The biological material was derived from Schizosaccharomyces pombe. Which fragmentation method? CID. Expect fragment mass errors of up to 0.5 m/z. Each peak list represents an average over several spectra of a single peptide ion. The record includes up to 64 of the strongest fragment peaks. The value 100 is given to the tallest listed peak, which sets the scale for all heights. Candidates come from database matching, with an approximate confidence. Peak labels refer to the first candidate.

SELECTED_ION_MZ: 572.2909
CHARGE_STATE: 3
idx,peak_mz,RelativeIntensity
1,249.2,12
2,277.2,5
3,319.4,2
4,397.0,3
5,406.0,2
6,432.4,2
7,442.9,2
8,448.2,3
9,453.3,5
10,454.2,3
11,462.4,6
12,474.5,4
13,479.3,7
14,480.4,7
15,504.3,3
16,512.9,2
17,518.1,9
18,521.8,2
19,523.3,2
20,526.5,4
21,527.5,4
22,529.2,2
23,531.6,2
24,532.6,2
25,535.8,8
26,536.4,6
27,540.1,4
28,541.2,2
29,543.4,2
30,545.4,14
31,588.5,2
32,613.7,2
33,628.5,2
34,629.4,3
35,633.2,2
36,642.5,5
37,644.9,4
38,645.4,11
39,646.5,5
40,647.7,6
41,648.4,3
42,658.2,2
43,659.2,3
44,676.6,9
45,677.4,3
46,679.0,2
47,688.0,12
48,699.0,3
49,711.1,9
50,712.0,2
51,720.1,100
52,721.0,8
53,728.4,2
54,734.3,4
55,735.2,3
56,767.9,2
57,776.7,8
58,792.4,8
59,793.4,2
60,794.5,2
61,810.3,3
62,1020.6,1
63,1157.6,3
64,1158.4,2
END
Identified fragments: y6+ 588.5 | y7+ 645.4 | y8+ 792.4 | y11+ 1157.6 | y13++ 676.6 | y14++ 720.1 | y15++ 776.7 | y15+++ 518.1 | b2+ 277.2 | b7+ 810.3 | b8++ 462.4 | b9++ 535.8 | b12++ 642.5 | b13++ 699.0 | b14++ 734.3 | y14-H2O++ 711.1 | a2+ 249.2 | y7+ iso1 646.5 | y8+ iso1 793.4 | y11+ iso1 1158.4
Best candidate: YLSGHHDLM(+15.99)GGVIATK, probability 99%
Mods: oxidation on M9
Calculated monoisotopic mass: 1713.8508 Da
Share of listed intensity explained: 59%
Bonds covered: 11 of 15
Organism: Schizosaccharomyces pombe